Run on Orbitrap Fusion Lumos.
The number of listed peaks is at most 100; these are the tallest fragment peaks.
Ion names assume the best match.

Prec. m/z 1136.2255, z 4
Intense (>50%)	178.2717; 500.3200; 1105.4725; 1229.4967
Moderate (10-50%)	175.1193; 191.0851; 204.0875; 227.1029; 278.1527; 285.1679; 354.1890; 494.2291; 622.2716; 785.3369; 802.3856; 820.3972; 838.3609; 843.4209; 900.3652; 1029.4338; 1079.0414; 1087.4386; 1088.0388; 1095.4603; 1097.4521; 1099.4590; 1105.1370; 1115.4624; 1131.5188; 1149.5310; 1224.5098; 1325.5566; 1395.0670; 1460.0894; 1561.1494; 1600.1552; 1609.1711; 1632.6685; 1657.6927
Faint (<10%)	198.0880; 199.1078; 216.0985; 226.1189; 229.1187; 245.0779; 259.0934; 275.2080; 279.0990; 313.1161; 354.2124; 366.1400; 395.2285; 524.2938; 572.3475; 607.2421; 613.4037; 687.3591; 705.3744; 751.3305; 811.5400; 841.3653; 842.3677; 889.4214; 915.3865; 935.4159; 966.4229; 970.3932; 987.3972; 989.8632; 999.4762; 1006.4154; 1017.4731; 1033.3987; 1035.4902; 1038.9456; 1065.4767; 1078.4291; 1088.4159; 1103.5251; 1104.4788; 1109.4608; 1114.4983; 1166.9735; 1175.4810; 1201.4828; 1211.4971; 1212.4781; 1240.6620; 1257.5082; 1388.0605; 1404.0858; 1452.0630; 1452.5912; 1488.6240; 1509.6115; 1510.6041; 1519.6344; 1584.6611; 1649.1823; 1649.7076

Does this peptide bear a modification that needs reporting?
Yep: phosphorylation on S3 and carbamidomethylation on C17.

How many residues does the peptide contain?
39 residues.

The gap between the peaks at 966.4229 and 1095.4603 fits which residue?
That is a gap of 129.0374, so it matches glutamate (E) (residue mass 129.0426).

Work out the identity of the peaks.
[(278.15, "y2"), (494.23, "y4"), (751.33, "y6"), (838.36, "y7"), (966.42, "y8"), (1095.46, "y9"), (1224.51, "y10"), (1325.56, "y11"), (1488.62, "y12"), (1632.67, "y14"), (1460.09, "y25(2+)"), (1509.61, "y26(2+)"), (1105.14, "y29(3+)"), (285.17, "b2"), (622.27, "b5"), (785.34, "b6"), (900.37, "b7"), (987.40, "b8"), (1115.46, "b9"), (1229.50, "b10"), (1006.42, "b17(2+)"), (1609.17, "b28(2+)"), (1078.43, "y9-NH3"), (1257.51, "y22-NH3(2+)"), (354.19, "b3-H3PO4"), (524.29, "b5-H3PO4"), (687.36, "b6-H3PO4"), (802.39, "b7-H3PO4"), (889.42, "b8-H3PO4"), (1017.47, "b9-H3PO4"), (1097.45, "b9-H2O"), (1131.52, "b10-H3PO4"), (1211.50, "b10-H2O"), (1212.48, "b10-NH3"), (820.40, "b15-H3PO4(2+)"), (1114.50, "b20-H3PO4(2+)"), (1600.16, "b28-H2O(2+)"), (198.09, "int SQ-H2O"), (199.11, "int PT"), (216.10, "int SQ"), (259.09, "int EE"), (279.10, "int YD"), (395.23, "int PPTV")]

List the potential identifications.
RQS[+79.9663]GLYDSQNPPTVNNC[+57.0215]AQDRESPDGSYTEEQSQESEMK
Match confidence: very high, 99%
Lower-ranked matches: none

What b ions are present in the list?
b2, b5, b6, b7, b8, b9, b10, b17 and b28.